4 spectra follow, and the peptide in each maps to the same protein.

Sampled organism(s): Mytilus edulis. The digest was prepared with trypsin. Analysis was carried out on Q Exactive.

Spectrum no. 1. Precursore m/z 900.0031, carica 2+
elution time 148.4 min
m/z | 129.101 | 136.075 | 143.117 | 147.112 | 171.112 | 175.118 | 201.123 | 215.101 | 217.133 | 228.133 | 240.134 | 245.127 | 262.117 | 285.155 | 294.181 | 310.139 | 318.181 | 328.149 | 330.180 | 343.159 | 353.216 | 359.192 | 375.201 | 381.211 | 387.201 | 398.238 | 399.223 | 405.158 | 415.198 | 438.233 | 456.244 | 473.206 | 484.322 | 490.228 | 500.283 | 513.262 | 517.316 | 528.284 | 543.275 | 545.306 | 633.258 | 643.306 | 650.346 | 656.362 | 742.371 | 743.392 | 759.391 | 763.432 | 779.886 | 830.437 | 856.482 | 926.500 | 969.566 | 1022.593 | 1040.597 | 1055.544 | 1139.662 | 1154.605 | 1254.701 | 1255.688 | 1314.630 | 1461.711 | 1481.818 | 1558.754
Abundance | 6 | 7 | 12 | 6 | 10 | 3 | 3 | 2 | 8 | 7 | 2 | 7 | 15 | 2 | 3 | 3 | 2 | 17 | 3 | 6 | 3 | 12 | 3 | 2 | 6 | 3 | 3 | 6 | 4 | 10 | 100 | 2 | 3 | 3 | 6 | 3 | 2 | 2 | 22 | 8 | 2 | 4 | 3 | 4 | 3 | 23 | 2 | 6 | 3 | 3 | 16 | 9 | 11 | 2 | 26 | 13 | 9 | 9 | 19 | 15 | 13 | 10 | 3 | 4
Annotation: 129.101 (y1-H2O); 143.117 (a2); 147.112 (y1); 171.112 (b2); 201.123 (internal IS); 215.101 (internal DV); 228.133 (internal NL); 262.117 (internal FN); 310.139 (internal PPD); 318.181 (b3); 343.159 (internal NLD); 359.192 (y3); 375.201 (internal LFN); 399.223 (internal LDVA); 415.198 (b4-NH3); 438.233 (y4-H2O); 456.244 (y4); 490.228 (internal FNLD); 517.316 (a5); 528.284 (b5-NH3); 543.275 (y5); 545.306 (b5); 643.306 (b6-NH3); 656.362 (y6); 742.371 (b7-NH3); 743.392 (y7); 830.437 (b8); 856.482 (y8); 926.500 (b9-NH3); 969.566 (y9); 1022.593 (y10-H2O); 1040.597 (y10); 1139.662 (y11); 1254.701 (y12); 1481.818 (y14)
Likeliest peptide: GLFNLDVALISLSPPDK, probability 99%
Probable second peptide in the scan: GLAPFC[Carbamidomethyl]VEYLENLFK/2 at m/z 900.46, with 294.181 (y2); 650.346 (y5); 763.432 (y6); 1055.544 (y8); 1154.605 (y9); 1314.630 (y10); 1461.711 (y11); 1558.754 (y12)

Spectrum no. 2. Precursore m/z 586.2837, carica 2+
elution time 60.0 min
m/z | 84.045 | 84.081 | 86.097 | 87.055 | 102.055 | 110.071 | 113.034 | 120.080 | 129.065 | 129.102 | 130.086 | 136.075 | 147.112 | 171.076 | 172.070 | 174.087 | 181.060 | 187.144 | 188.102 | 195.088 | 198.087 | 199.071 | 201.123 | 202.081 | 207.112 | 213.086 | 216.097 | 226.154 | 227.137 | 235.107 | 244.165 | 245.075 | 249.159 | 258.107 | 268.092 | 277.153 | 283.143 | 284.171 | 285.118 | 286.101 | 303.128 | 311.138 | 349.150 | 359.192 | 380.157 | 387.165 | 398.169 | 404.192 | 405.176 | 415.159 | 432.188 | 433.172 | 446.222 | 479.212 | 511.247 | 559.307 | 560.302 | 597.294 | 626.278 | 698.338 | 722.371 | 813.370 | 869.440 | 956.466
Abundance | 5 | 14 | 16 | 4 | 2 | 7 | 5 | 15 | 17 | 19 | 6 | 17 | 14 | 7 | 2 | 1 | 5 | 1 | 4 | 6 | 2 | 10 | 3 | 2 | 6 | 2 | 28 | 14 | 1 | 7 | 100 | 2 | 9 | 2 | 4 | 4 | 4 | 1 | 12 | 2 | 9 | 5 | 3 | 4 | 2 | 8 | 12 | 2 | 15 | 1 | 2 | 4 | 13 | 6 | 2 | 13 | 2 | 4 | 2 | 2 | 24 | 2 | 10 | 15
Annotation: 84.081 (immonium K-NH3); 86.097 (immonium L/I); 87.055 (immonium N); 120.080 (immonium F); 129.102 (y1-H2O); 130.086 (y1-NH3); 136.075 (immonium Y); 147.112 (y1); 174.087 (internal NS-CO); 188.102 (a2); 198.087 (b2-H2O); 199.071 (b2-NH3); 201.123 (internal IS); 202.081 (internal NS); 207.112 (internal SF-CO); 213.086 (internal DP); 216.097 (b2); 226.154 (y2-H2O); 227.137 (y2-NH3); 235.107 (internal SF); 244.165 (y2); 249.159 (internal YI-CO); 277.153 (internal YI); 283.143 (internal FY-CO); 285.118 (b3-H2O); 286.101 (b3-NH3); 303.128 (b3); 311.138 (internal FY); 349.150 (internal NSF); 359.192 (y3); 380.157 (internal SFY-H2O); 398.169 (internal SFY); 432.188 (b4-H2O); 433.172 (b4-NH3); 446.222 (y4); 479.212 (internal YISD); 559.307 (y5); 722.371 (y6); 813.370 (b7); 869.440 (y7); 956.466 (y8)
Likeliest peptide: TNSFYISDPK, probability 99%

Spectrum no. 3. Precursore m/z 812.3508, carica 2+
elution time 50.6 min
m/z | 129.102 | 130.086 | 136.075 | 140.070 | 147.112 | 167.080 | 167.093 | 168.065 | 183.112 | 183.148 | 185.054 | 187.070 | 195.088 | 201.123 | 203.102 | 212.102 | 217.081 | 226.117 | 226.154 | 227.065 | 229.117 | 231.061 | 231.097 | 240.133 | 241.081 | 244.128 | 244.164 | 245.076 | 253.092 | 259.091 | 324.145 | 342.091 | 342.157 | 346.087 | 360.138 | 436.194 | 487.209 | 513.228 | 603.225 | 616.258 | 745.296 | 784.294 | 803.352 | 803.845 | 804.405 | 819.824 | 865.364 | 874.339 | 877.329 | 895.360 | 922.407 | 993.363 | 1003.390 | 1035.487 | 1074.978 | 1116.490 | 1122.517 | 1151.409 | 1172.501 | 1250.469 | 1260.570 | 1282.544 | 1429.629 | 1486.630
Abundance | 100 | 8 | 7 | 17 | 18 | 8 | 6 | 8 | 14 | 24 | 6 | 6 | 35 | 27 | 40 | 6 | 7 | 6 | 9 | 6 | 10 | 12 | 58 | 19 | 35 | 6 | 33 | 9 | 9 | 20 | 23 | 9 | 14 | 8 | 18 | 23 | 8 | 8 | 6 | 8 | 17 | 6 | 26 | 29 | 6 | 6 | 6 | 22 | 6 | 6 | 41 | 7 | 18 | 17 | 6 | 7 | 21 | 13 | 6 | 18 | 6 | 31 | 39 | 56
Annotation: 167.093 (a2); 195.088 (b2); 324.145 (b3-H2O); 342.157 (b3); 436.194 (y3); 803.352 (parent-H2O++); 803.845 (parent-NH3++); 922.407 (y8); 1035.487 (y9); 1122.517 (y10); 1282.544 (y11); 1429.629 (y12); 1486.630 (y13)
Likeliest peptide: HGFC[Carbamidomethyl]SLGTNVDC[Carbamidomethyl]TR, probability 99%

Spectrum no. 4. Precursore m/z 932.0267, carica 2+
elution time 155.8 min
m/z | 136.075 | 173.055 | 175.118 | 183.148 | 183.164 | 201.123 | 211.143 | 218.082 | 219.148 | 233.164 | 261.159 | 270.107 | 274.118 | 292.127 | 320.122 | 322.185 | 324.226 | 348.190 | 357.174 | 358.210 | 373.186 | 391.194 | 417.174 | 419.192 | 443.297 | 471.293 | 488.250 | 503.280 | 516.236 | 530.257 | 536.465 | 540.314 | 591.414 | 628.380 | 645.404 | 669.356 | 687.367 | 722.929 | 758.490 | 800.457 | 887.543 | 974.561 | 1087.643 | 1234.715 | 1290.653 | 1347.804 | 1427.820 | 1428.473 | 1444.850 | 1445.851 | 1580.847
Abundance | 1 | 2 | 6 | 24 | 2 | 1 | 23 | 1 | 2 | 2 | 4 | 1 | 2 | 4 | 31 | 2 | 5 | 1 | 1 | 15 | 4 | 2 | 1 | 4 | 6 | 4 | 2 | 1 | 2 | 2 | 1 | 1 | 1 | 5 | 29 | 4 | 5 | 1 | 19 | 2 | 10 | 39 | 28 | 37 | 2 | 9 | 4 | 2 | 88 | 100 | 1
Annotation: 173.055 (b2); 175.118 (y1); 183.148 (internal PI-CO); 201.123 (internal LS); 211.143 (internal PI); 233.164 (internal IF-CO); 261.159 (internal IF); 292.127 (a3); 320.122 (b3); 322.185 (y2); 324.226 (internal IPL); 348.190 (internal FLS); 358.210 (internal PIF); 391.194 (a4); 419.192 (b4); 471.293 (internal PIFL); 628.380 (y5-NH3); 645.404 (y5); 687.367 (internal PIFLSE); 722.929 (y12++); 758.490 (y6); 974.561 (y8); 1087.643 (y9); 1234.715 (y10); 1347.804 (y11); 1427.820 (y12-NH3); 1444.850 (y12); 1445.851 (y12 M+1)
Likeliest peptide: GDFVPIFLSEIPLLFR, probability 99%

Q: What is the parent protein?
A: Acetyl-CoA hydrolase/transferase N-terminal domain-containing protein (MEDL_43180, A0A8S3T9Y1).

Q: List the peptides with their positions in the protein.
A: TNSFYISDPK (115-124), GDFVPIFLSEIPLLFR (134-149), GLFNLDVALISLSPPDK (151-167), HGFCSLGTNVDCTR (168-181).

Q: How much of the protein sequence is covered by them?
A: Together they cover 57 out of 272 residues (21%).